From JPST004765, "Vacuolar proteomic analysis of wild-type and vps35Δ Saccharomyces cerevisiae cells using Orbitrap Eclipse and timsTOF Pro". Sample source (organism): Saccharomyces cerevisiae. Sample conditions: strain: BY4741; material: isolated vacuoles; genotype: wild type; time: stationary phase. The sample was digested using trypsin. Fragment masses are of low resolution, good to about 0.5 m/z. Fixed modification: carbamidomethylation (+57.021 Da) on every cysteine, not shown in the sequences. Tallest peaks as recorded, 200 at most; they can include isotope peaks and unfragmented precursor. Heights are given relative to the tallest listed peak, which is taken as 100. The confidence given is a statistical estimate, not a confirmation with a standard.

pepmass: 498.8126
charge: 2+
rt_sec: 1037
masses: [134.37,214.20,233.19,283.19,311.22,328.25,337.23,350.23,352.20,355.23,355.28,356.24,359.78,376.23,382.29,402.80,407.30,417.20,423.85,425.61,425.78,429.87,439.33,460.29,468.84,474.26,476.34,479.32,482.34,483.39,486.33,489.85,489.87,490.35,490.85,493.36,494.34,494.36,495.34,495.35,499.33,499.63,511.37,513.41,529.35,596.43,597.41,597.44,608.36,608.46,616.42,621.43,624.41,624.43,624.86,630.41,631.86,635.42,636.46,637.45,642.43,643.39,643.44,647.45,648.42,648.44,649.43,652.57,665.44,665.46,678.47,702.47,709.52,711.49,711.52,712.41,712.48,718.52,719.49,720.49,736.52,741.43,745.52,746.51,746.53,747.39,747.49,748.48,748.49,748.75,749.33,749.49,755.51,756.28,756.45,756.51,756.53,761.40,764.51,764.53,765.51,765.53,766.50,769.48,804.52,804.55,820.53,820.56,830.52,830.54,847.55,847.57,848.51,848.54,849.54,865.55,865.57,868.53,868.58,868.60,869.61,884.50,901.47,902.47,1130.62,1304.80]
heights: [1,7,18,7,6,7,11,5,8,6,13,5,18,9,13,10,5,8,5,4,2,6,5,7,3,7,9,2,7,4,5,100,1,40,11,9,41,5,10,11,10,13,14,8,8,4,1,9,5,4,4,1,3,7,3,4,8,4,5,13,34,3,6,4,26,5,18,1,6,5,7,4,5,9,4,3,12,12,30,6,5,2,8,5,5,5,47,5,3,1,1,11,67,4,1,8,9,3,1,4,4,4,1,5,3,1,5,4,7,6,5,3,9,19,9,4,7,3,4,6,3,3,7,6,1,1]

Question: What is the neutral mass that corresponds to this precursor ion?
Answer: 995.611 Da, where the mass equals 2 times (m/z − 1.00728).

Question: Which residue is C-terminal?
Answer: Leucine or isoleucine, symbol L/I.

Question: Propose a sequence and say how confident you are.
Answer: QLLRPGVTL
Chance of being right: 0.99
Alternative assignments: n/a

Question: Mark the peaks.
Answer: a2 = 214.20, y2 = 233.19, b3-18 = 337.23, b3 = 355.28, y5 = 486.33, p-18(2+) = 489.85, b4-18 = 493.36, b4-17 = 494.34, b4 = 511.37, b5 = 608.36, y6-18 = 624.43, a6 = 637.45, y6 = 642.43, y6 isotope = 643.39, b6-18 = 647.45, b6-17 = 648.42, b6 = 665.44, a7 = 736.52, b7-17 = 747.49, b7-17 isotope = 748.48, y7 = 755.51, b7 = 764.53, b8-18 = 847.55, b8-17 = 848.54, b8-17 isotope = 849.54, b8 = 865.57, y8 = 868.60, y8 isotope = 869.61

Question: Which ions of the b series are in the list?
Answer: b3, b4, b5, b6, b7 and b8.